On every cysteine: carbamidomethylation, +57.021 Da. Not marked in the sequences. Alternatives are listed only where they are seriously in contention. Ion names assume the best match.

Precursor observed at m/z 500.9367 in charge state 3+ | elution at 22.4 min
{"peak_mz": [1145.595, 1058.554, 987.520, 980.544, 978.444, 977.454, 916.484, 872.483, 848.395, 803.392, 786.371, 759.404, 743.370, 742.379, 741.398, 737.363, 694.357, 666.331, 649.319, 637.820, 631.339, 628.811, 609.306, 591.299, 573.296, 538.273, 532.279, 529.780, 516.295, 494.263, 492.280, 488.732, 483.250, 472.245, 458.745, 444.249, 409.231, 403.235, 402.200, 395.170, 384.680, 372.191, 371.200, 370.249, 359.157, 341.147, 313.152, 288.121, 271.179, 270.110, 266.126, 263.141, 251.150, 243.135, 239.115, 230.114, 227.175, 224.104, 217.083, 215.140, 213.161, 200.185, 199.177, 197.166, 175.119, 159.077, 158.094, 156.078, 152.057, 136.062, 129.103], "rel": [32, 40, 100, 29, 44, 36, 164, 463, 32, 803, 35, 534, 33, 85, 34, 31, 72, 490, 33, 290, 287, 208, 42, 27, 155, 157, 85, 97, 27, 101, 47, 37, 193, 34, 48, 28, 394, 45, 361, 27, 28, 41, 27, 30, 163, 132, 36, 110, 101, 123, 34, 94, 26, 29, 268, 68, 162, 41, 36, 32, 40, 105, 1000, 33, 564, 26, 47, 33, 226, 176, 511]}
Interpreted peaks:
- 175.119: y1
- 409.231: y3
- 538.273: y4
- 666.331: y5
- 803.392: y6
- 402.200: y6++
- 916.484: y7
- 458.745: y7++
- 987.520: y8
- 494.263: y8++
- 1058.554: y9
- 529.780: y9++
- 1145.595: y10
- 573.296: y10++
- 637.820: y11++
- 694.357: y12++
- 227.175: b2
- 158.094: y1-NH3
- 786.371: y6-NH3
- 628.811: y11-H2O++
- 199.177: a2
- 159.077: internal SA
- 215.140: internal IE-CO
- 217.083: internal ES
- 230.114: internal SAA
- 243.135: internal IE
- 251.150: internal IH
- 266.126: internal HQ
- 270.110: internal ESA-H2O
- 288.121: internal ESA
- 359.157: internal ESAA
- 395.170: internal HQE
Call: LIESAAIHQEPHR, probability 99%
Modified residues: none
Chemical formula: C65H105N21O20
Theoretical neutral mass: 1499.7845 Da
Share of listed intensity explained: 59%
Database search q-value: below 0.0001
Source protein: Arginine--tRNA ligase (argS, Q57DN0)
Residues: 507-519
Residues the ladder does not order: P11-H12

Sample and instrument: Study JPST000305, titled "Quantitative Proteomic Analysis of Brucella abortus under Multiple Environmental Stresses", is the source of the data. Sample from Brucella abortus. The sample: strain: 104-M; material: cells. The protease used was trypsin. The peptides were measured on Q Exactive.